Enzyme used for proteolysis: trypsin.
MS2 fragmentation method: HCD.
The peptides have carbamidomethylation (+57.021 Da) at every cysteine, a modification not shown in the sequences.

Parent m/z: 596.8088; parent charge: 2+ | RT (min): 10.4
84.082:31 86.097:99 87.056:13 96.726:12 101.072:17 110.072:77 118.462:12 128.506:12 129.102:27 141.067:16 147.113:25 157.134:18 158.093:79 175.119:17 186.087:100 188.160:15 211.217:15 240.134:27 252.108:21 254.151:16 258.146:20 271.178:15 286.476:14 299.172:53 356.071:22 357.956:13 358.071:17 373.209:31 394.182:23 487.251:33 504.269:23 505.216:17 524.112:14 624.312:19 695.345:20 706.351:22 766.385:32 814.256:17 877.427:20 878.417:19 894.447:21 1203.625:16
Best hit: NALQAAHNPEK (confidence 0.99)
Chemical formula: C50H81N17O17; Calculated mass: 1191.5996 Da; Precursor error: +2.9 ppm; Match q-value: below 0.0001; Measured neutral mass: 1191.603 Da; Stretches of unproven order: N1-A2, P9-E10
Explained peaks:
84.082 31 imm. K-NH3
86.097 99 imm. L/I
87.056 13 a1
96.726 12 unassigned
101.072 17 imm. Q
110.072 77 imm. H
118.462 12 unassigned
128.506 12 unassigned
129.102 27 y1-H2O
141.067 16 unassigned
147.113 25 y1
157.134 18 unassigned
158.093 79 a2
175.119 17 unassigned
186.087 100 b2
188.160 15 unassigned
211.217 15 unassigned
240.134 27 unassigned
252.108 21 internal-HN
254.151 16 unassigned
258.146 20 y2-H2O
271.178 15 a3
286.476 14 unassigned
299.172 53 b3
356.071 22 unassigned
357.956 13 unassigned
358.071 17 unassigned
373.209 31 y3
394.182 23 internal-AAHN
487.251 33 y4
504.269 23 y9++
505.216 17 unassigned
524.112 14 unassigned
624.312 19 y5
695.345 20 y6
706.351 22 unassigned
766.385 32 y7
814.256 17 unassigned
877.427 20 y8-NH3
878.417 19 unassigned
894.447 21 y8
1203.625 16 unassigned